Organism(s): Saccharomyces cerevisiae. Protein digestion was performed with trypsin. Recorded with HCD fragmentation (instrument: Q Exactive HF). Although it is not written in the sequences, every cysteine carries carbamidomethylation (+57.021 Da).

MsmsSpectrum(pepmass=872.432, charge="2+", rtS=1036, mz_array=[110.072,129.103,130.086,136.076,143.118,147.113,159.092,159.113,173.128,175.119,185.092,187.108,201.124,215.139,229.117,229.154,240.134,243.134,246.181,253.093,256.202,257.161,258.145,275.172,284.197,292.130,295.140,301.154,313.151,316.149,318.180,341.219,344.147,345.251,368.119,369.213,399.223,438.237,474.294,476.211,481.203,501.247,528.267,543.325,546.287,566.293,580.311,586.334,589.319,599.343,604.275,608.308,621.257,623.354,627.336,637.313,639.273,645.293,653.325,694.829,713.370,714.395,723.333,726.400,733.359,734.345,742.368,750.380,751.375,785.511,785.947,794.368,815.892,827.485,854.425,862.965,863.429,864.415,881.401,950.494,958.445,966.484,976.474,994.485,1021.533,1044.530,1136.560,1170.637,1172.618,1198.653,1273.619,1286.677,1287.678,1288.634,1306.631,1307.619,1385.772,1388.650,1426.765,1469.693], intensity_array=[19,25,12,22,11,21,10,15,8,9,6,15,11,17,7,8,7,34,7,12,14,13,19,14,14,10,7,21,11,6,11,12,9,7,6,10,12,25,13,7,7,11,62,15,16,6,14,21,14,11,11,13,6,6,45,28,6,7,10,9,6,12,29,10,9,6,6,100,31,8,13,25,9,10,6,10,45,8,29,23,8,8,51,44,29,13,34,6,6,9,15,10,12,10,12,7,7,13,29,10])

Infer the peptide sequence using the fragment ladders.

With m/z 872.432 and charge 2+, the precursor has a neutral mass of 1742.849 Da.

From a start of water plus a proton (19.018), the y ions read from the C-terminal end:
y1 147.113: +128.095 = K
y2 275.172: +128.059 = Q
y3 438.237: +163.065 = Y
y4 566.293: +128.056 = Q
y5 653.325: +87.032 = S
y6 750.380: +97.055 = P
y8 950.494: +200.114 = perhaps L/I + S, or T + V (order unknown)
y9 1021.533: +71.039 = A
y10 1136.560: +115.027 = D
y11 1273.619: +137.059 = H
y12 1388.650: +115.031 = D
The whole peptide (MH+) lies 355.21 above the last y ion, matching an open gap

b ions: N-terminus first, starting mass one proton (1.007):
b2 243.134: +242.127 = perhaps E + L/I, or K + N (order unknown)
b? 608.308: +365.174 = an open gap
b? 723.333: +115.025 = D
b? 794.368: +71.035 = A
b? 881.401: +87.033 = S
b? 994.485: +113.084 = L/I
b? 1306.631: +312.146 = an open gap
b? 1469.693: +163.062 = Y
Mass difference, last b ion to MH+ minus H2O: 256.15 = perhaps K + Q (order unknown)

From b 243.134, y 1388.650 and the neutral mass: 113.08 = L/I

The steps fix [gap 242.127]LDHDASLPSQYQK, where a mass stands for residues that they leave open. Mass does not tell L from I, so L stands for either.

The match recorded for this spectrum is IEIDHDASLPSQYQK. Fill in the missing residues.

IE accounts for the 242.127 gap (calc. 242.127).
Peptide mass: 1742.848 Da (calculated).

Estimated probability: 99%
Fragment assignments:
147.113,y1
275.172,y2
438.237,y3
566.293,y4
653.325,y5
750.380,y6
950.494,y8
1021.533,y9
1136.560,y10
1273.619,y11
637.313,y11++
1388.650,y12
694.829,y12++
751.375,y13++
815.892,y14++
243.134,b2
608.308,b5
723.333,b6
794.368,b7
881.401,b8
994.485,b9
1306.631,b12
1469.693,b13
129.103,y1-H2O
130.086,y1-NH3
257.161,y2-H2O
258.145,y2-NH3
733.359,y6-NH3
742.368,y13-H2O++
976.474,b9-H2O
215.139,a2
580.311,a5
863.429,prec-H2O++
173.128,int(SL-CO)
185.092,int(PS)
201.124,int(SL)
229.117,int(ID)
253.093,int(DH)
292.130,int(QY)
295.140,int(PSQ-H2O)
313.151,int(PSQ)
368.119,int(DHD)
369.213,int(ASLP)
476.211,int(PSQY)
481.203,int(IDHD)
604.275,int(PSQYQ)
110.072,imm. H
136.076,imm. Y